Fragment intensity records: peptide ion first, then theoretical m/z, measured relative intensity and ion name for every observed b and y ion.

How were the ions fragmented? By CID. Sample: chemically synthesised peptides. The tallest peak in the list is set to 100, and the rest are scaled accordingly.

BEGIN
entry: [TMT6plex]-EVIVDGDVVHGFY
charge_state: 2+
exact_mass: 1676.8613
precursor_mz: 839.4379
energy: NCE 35
#mz	abundance (%)	annotation
359.2128	3	b1
458.2812	6	b2
523.2300	21	y4
571.3653	15	b3
622.2984	6	y5
646.8560	52	b10 2+
670.4337	22	b4
675.3668	79	b11 2+
721.3668	9	y6
748.9009	100	b12 2+
785.4606	34	b5
893.4152	15	y8
957.5090	26	b7
1008.4421	11	y9
1056.5775	24	b8
1107.5105	3	y10
1155.6459	71	b9
1220.5946	3	y11
1292.7048	2	b10
1319.6631	1	y12
END

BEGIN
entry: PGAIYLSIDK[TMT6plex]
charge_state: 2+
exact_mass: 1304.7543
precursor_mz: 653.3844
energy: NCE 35
#mz	abundance (%)	annotation
226.1186	12	b3
339.2027	19	b4
376.2757	57	y1
402.7551	1	y5 2+
484.2867	1	y6 2+
491.3027	76	y2
502.2660	34	b5
576.3473	4	y8 2+
604.3867	39	y3
615.3501	51	b6
691.4188	100	y4
702.3821	19	b7
804.5028	54	y5
815.4662	14	b8
930.4931	26	b9
967.5662	47	y6
1080.6503	6	y7
1151.6874	14	y8
END

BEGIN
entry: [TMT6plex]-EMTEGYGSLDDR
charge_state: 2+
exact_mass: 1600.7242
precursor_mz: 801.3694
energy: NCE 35
#mz	abundance (%)	annotation
290.1459	50	y2
331.6588	7	y6 2+
359.2128	15	b1
405.1729	2	y3
490.2533	10	b2
518.2569	1	y4
591.3010	10	b3
605.2889	2	y5
662.3104	9	y6
720.3436	35	b4
777.3651	12	b5
825.3737	3	y7
882.3952	35	y8
940.4283	17	b6
997.4498	9	b7
1011.4378	8	y9
1084.4818	10	b8
1112.4855	12	y10
1197.5659	7	b9
1243.5260	17	y11
1312.5929	100	b10
1427.6198	44	b11
END

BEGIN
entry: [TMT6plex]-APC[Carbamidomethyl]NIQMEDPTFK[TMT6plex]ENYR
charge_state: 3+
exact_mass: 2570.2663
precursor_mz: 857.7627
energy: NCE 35
#mz	abundance (%)	annotation
301.2073	2	b1
452.2252	2	y3
642.3509	100	y8 2+
672.3337	3	b4
699.8644	4	y9 2+
785.4177	3	b5
829.9059	3	y11 2+
913.4763	2	b6
950.4772	1	y13 2+
1007.4987	1	y14 2+
1044.5168	1	b7
1060.5315	3	b14 2+
1136.0404	15	y16 2+
1173.5593	2	b8
1199.0846	3	b16 2+
1283.6946	5	y8
1288.5863	29	b9
END